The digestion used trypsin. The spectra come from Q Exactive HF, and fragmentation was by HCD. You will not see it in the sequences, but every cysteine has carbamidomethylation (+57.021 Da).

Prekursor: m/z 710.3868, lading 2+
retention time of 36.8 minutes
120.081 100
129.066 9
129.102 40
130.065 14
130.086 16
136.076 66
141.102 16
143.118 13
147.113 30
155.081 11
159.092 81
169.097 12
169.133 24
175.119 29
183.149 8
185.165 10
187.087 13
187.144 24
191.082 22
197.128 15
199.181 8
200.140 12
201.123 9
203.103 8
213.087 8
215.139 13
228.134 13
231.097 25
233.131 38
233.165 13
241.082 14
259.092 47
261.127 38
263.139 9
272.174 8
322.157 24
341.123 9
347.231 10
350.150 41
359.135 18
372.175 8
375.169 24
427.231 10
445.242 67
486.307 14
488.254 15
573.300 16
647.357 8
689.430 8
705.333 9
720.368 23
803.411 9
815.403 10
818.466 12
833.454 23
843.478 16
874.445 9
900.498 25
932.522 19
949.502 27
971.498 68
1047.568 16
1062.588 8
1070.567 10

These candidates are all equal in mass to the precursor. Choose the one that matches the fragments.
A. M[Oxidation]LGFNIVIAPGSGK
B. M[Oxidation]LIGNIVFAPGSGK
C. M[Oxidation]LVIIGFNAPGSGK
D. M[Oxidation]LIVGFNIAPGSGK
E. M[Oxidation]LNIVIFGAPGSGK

Option E.

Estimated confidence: 0.99
Peak labels:
immonium F: 120.08
y1-H2O: 129.10
y1-NH3: 130.09
y1: 147.11
b2-CH4SO: 197.13
a2: 233.13
b2: 261.13
b3: 375.17
y5-H2O: 427.23
y5: 445.24
b4: 488.25
y7: 573.30
y8: 720.37
y9: 833.45
y10: 932.52